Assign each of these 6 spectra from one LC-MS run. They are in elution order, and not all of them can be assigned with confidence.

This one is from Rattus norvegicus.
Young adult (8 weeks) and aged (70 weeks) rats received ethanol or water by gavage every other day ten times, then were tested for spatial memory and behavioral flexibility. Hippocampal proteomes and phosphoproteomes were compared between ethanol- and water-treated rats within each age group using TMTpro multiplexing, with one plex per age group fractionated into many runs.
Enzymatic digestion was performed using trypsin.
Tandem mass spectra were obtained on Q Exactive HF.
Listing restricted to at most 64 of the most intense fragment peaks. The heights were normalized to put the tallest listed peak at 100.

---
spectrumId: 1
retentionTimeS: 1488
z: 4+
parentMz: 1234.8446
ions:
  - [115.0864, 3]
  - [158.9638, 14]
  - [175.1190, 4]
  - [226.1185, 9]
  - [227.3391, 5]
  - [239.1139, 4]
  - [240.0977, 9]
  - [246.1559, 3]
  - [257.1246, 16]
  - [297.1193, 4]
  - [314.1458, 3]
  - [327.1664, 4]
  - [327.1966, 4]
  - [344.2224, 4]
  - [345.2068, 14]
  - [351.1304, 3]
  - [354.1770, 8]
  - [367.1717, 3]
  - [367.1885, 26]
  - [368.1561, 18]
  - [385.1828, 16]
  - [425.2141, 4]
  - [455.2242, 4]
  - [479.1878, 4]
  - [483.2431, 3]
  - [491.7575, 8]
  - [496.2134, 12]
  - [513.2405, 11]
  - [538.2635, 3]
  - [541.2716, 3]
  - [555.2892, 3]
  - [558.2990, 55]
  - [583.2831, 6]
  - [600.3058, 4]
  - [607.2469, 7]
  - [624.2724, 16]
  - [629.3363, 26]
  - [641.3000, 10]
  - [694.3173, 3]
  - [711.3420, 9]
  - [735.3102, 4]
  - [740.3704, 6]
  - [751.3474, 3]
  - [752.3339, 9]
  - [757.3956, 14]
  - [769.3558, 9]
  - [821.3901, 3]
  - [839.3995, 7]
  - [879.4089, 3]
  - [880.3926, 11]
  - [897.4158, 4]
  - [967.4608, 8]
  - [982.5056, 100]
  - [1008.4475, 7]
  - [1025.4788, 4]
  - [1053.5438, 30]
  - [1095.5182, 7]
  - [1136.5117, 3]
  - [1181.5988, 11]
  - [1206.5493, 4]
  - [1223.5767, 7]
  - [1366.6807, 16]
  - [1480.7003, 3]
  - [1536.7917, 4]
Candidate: unknown

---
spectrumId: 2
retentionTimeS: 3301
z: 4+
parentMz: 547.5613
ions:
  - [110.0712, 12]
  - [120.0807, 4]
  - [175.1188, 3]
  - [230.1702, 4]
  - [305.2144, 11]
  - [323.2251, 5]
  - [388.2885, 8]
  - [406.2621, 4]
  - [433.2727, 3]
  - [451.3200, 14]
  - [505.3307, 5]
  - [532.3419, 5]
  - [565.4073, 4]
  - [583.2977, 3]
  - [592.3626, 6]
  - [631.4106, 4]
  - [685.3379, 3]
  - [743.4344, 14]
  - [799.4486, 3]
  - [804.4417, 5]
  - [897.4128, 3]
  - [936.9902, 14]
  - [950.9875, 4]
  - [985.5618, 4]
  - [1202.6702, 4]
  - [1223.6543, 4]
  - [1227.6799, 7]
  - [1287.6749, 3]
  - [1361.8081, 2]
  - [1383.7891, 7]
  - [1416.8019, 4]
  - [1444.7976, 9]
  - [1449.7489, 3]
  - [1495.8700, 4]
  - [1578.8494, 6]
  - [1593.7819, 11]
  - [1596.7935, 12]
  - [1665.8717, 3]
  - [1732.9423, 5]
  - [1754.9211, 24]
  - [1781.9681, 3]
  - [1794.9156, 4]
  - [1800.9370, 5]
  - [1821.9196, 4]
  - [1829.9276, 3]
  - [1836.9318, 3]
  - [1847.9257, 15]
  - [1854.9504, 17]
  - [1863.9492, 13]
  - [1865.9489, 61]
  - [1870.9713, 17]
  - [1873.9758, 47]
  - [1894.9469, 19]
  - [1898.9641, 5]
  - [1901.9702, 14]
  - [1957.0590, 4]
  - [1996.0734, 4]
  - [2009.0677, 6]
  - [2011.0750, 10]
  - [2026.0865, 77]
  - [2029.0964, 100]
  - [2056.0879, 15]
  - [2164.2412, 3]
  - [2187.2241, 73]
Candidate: unidentified

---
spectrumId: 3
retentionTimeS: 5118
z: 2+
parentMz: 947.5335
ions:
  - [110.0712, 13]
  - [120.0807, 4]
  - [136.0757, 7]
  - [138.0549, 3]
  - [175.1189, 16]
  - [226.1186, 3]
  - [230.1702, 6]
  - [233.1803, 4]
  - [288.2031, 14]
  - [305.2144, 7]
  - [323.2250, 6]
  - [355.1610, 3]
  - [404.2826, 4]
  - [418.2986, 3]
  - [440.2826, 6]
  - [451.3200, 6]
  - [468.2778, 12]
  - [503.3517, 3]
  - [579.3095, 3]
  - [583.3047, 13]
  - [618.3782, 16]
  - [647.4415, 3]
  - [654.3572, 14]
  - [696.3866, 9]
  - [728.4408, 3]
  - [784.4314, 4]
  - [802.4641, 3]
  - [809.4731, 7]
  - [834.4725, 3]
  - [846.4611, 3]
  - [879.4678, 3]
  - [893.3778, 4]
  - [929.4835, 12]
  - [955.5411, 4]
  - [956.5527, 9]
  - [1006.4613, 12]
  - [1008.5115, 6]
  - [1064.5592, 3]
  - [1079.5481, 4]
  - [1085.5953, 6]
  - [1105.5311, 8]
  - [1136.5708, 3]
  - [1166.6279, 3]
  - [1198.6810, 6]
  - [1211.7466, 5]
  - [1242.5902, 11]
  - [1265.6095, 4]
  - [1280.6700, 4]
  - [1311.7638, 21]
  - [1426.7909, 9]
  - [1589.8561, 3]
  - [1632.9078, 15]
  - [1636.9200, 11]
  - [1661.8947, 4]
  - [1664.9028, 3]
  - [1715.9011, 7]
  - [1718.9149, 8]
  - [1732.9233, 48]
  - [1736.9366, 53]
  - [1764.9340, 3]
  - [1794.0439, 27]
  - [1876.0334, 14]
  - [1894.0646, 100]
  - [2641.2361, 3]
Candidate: (tmtpro)-YDLLEK(succ)NINIVR (good, 90%)
Elemental formula: C79[13C]7H141N19[15N]2O26
Intensity explained: 37%
Bonds covered: 8 of 11
Protein: Aconitate hydratase, mitochondrial (Aco2, Q9ER34)
Order taken from the database: I8-V11
Peak assignments: 175.1189 (y1), 728.4408 (y6), 956.5527 (y7), 1085.5953 (y8), 1198.6810 (y9), 1311.7638 (y10), 1426.7909 (y11), 468.2778 (b1), 583.3047 (b2), 696.3866 (b3), 809.4731 (b4), 1166.6279 (b6), 1280.6700 (b7), 440.2826 (a1), 1894.0646 (prec), 136.0757 (Y immonium), 305.2144 (tag ion)

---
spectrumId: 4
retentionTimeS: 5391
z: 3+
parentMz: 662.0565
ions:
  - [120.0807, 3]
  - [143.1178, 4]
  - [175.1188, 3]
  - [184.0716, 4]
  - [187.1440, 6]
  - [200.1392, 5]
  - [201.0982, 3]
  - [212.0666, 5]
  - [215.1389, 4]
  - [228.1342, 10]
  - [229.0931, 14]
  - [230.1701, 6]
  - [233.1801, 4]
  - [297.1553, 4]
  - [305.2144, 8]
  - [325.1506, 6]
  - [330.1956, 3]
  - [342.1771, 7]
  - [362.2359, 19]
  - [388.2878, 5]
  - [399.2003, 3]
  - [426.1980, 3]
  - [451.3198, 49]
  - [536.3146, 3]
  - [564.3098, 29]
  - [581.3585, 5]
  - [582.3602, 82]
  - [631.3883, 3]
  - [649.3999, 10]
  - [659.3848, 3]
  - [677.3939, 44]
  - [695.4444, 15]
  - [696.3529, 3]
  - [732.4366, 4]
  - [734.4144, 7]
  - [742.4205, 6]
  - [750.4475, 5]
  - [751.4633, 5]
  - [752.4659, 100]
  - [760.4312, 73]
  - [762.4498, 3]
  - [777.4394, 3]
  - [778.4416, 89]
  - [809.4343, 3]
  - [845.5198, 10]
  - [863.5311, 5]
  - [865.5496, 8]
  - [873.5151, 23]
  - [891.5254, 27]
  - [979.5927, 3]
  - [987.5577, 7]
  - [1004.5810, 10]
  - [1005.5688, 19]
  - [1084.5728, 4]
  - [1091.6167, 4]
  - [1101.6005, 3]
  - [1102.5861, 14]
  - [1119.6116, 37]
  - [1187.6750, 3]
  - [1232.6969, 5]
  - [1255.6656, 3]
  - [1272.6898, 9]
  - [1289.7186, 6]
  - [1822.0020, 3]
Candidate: (tmtpro)-GW(ox)LTINNIGIMK(tmtpro) (good, 90%)
Elemental formula: C78[13C]14H152N18[15N]4O23S
Intensity explained: 86%
Bonds covered: 11 of 11
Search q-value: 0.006
Protein: Dynamin-1 (Dnm1, P21575)
Order taken from the database: none
Peak assignments: 451.3198 (y1), 582.3602 (y2), 695.4444 (y3), 752.4659 (y4), 865.5496 (y5), 979.5927 (y6), 362.2359 (b1), 564.3098 (b2), 677.3939 (b3), 778.4416 (b4), 891.5254 (b5), 1005.5688 (b6), 1119.6116 (b7), 1232.6969 (b8), 1289.7186 (b9), 659.3848 (b3-H2O), 760.4312 (b4-H2O), 873.5151 (b5-H2O), 987.5577 (b6-H2O), 1101.6005 (b7-H2O), 1102.5861 (b7-NH3), 1272.6898 (b9-NH3), 536.3146 (a2), 649.3999 (a3), 750.4475 (a4), 863.5311 (a5), 1091.6167 (a7), 187.1440 (internal LT-CO), 200.1392 (internal IN-CO), 201.0982 (internal NN-CO), 215.1389 (internal LT), 228.1342 (internal IN), 229.0931 (internal NN), 342.1771 (internal INN), 399.2003 (internal NNIG), 305.2144 (tag ion)

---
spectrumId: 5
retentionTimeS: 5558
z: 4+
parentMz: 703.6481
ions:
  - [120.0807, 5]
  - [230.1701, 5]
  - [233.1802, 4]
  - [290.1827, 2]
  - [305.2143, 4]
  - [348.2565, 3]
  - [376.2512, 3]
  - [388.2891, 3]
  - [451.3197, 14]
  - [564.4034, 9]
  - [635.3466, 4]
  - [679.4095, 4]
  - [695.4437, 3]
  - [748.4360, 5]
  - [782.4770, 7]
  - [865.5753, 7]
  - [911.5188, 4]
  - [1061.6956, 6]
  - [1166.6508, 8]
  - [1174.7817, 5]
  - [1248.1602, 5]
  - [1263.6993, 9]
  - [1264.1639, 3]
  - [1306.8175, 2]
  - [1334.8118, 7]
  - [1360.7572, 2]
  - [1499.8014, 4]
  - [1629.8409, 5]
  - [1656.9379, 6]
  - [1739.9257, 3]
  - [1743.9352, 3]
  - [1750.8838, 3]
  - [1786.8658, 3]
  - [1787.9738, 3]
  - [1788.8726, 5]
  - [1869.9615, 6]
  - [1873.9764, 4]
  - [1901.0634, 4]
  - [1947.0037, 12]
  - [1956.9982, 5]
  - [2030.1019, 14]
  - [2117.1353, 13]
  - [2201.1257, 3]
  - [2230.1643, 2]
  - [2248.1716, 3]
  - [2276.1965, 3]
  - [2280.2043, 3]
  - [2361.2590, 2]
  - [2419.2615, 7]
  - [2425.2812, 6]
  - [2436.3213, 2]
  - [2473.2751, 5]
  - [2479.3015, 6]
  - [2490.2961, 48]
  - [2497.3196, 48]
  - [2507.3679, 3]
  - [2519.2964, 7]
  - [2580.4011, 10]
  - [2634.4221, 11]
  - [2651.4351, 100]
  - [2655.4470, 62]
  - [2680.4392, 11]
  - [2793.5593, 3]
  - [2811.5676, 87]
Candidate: no peptide assigned

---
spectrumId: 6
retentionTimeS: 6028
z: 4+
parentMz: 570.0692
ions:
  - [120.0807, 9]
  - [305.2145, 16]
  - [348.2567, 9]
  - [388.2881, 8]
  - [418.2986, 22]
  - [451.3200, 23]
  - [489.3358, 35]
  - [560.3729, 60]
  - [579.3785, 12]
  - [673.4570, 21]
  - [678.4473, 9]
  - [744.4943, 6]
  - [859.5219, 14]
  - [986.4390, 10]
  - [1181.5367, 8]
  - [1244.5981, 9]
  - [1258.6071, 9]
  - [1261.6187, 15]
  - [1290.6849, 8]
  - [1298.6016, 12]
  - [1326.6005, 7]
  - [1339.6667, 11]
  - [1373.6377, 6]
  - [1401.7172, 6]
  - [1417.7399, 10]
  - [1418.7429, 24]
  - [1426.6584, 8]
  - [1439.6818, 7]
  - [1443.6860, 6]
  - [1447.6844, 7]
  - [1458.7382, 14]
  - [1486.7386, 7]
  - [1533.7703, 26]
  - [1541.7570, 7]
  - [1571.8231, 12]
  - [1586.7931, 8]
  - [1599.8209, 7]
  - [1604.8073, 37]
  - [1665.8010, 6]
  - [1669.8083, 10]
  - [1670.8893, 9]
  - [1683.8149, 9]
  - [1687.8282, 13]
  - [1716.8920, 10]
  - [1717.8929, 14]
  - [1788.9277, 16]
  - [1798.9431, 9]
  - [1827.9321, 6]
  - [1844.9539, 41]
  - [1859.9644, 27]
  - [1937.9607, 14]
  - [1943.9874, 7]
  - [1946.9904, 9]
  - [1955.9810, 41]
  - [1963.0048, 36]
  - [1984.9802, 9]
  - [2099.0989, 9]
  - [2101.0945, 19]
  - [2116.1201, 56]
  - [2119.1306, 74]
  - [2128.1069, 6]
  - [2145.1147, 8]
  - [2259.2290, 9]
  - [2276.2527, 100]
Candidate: no peptide assigned